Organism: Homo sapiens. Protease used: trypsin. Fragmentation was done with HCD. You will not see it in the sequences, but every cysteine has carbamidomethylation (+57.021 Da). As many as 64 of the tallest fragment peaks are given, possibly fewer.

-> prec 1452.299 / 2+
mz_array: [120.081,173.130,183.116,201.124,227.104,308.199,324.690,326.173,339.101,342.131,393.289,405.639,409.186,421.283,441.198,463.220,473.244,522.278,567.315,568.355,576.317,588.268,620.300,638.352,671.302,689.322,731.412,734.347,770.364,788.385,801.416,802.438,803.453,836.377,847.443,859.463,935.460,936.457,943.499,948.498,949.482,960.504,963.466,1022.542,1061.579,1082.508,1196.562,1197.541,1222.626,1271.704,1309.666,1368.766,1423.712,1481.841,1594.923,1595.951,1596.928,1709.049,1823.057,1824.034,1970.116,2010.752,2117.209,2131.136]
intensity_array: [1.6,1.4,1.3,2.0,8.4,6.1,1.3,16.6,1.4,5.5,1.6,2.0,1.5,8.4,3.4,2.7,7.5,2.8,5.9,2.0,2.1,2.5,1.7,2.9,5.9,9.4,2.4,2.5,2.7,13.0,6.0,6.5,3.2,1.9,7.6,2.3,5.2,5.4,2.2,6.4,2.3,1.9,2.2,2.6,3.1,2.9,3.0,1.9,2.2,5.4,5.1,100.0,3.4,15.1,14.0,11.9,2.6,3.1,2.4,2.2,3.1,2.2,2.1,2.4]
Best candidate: VTFDPEVFFNILLPPIIFYAGYSLK
Probability: 99%
PTMs: none | Molecular formula: C146H211N27O35 | Monoisotopic mass: 2902.5561 Da | Backbone bonds with an ion: 16 of 24 | Organism: Homo sapiens
Marked peaks:
* 120.081 = imm F
* 173.130 = a2
* 183.116 = b2-H2O
* 201.124 = b2
* 227.104 = int(PE)
* 308.199 = int(LPP)
* 326.173 = int(PEV)
* 342.131 = int(DPE)
* 409.186 = int(FFN)
* 421.283 = int(LLPP)
* 441.198 = int(DPEV)
* 463.220 = b4
* 473.244 = int(PEVF)
* 567.315 = y5
* 568.355 = int(PPIIF)
* 638.352 = y6
* 671.302 = b6-H2O
* 689.322 = b6
* 731.412 = int(PPIIFY)
* 770.364 = b7-H2O
* 788.385 = b7
* 801.416 = y7
* 935.460 = b8
* 936.457 = b8 M+1
* 948.498 = y8
* 1061.579 = y9
* 1082.508 = b9
* 1196.562 = b10
* 1271.704 = y11
* 1309.666 = b11
* 1368.766 = y12
* 1481.841 = y13
* 1594.923 = y14